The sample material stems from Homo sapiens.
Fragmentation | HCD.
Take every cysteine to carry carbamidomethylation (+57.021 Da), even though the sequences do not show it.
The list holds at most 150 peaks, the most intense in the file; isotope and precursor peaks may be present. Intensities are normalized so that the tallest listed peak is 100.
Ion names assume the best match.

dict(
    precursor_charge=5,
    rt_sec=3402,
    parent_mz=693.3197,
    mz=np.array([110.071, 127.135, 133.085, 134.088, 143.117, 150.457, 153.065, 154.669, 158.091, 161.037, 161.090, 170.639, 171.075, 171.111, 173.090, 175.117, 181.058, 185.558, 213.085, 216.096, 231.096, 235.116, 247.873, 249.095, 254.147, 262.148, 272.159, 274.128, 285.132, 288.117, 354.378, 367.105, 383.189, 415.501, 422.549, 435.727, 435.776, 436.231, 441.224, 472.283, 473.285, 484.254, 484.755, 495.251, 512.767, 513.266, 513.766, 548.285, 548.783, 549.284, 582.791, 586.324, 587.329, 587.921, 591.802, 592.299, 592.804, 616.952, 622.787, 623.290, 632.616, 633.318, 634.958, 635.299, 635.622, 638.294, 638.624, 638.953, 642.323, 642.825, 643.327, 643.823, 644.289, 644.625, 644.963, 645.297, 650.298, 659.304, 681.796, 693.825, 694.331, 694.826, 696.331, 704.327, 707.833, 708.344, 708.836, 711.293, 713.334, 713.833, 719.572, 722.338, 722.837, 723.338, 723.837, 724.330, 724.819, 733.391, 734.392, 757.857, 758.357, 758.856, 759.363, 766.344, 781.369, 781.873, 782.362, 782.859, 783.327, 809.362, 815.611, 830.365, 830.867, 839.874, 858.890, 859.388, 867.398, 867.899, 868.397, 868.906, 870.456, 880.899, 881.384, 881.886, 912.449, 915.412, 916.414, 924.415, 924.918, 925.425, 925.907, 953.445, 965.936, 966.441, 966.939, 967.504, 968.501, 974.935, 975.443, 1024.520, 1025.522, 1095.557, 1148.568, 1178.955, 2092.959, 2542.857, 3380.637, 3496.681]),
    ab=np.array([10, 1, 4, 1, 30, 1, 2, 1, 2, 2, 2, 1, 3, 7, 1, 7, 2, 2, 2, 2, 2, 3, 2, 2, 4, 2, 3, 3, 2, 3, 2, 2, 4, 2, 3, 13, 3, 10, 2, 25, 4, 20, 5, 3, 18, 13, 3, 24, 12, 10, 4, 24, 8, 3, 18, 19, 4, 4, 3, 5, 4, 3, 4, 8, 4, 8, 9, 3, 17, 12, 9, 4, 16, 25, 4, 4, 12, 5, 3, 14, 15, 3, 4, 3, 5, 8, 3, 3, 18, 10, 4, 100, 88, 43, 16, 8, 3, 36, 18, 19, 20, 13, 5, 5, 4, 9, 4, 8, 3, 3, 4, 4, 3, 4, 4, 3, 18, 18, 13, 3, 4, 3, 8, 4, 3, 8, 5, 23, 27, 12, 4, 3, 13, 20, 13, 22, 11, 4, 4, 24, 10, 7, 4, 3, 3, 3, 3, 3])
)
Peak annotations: imm(H) at 110.071, int(GL-28) at 143.117, y1-17 at 158.091, int(GL) at 171.111, int(TA) at 173.090, y1 at 175.117, int(TE-18) at 213.085, int(NT) at 216.096, int(TE) at 231.096, int(PH) at 235.116, y2 at 262.148, int(FH) at 285.132, int(TEG) at 288.117, b4-18 at 383.189, y7^2+ at 435.727, y7^2+ 13C at 436.231, y4 at 472.283, y4 13C at 473.285, y8^2+ at 484.254, y8^2+ 13C at 484.755, y9^2+ at 512.767, y9^2+ 13C at 513.266, y9^2+ 13C2 at 513.766, y10^2+ at 548.285, y10^2+ 13C at 548.783, y10^2+ 13C2 at 549.284, y11-18^2+ at 582.791, y5 at 586.324, y5 13C at 587.329, y11^2+ at 591.802, y11^2+ 13C at 592.299, y11^2+ 13C2 at 592.804, y12-18^2+ at 633.318, y12^2+ at 642.323, y12^2+ 13C at 642.825, y12^2+ 13C2 at 643.327, y12^2+ 13C3 at 643.823, y13-18^2+ at 713.334, y13-18^2+ 13C at 713.833, y13^2+ at 722.338, y13^2+ 13C at 722.837, y13^2+ 13C2 at 723.338, y13^2+ 13C3 at 723.837, y6 at 733.391, y6 13C at 734.392, b14^2+ at 781.369, y7 at 870.456, y8 at 967.504, y8 13C at 968.501, y9 at 1024.520, y9 13C at 1025.522, y10 at 1095.557
Proposed sequence: LTEGLHGFHVHEFGDNTAGCTSAGPHFNPLSR - very likely
Mass error: -9.8 ppm
Share of listed intensity explained: 57%
Cleavages seen: 13 of 31
Source protein: Superoxide dismutase [Cu-Zn] (SOD1, P00441)
Organism: Homo sapiens
Measured neutral mass: 3461.562 Da